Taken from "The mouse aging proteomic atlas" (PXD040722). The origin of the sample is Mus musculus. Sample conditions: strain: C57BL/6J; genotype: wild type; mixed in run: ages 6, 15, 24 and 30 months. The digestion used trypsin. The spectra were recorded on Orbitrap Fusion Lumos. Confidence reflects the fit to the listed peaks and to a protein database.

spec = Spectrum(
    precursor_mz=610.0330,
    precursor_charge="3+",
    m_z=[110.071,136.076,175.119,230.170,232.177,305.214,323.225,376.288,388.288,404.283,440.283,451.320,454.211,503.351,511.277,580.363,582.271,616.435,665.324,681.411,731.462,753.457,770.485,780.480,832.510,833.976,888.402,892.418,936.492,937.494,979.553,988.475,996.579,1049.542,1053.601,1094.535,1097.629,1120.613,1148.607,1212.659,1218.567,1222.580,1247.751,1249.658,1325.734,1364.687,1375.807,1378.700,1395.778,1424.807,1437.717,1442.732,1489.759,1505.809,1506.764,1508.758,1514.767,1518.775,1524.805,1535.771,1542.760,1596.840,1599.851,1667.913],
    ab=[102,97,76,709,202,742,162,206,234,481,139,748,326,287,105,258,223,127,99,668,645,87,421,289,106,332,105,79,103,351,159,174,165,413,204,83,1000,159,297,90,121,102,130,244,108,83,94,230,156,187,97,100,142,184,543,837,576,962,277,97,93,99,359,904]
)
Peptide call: (tmtpro)-VVLDTPEYRK(tmtpro) (almost certain)
PTMs: a TMTpro tag on the N-terminus and a TMTpro tag on K10
Formula: C71[13C]14H140N16[15N]4O23
Bond coverage: 7 of 9
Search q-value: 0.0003
Protein: Nebulin (Neb, A0A571BF58)
Residues whose order the peaks leave open: P6-E7, Y8-R9
Assigned peaks:
136.08	Y immonium
305.21	cleaved tag
376.29	a1+
404.28	b1+
451.32	y1+
503.35	b2+
616.44	b3+
731.46	b4+
753.46	y3-NH3+
770.49	y3+
832.51	b5+
979.55	y5-NH3+
996.58	y5+
1097.63	y6+
1212.66	y7+
1325.73	y8+
1424.81	y9+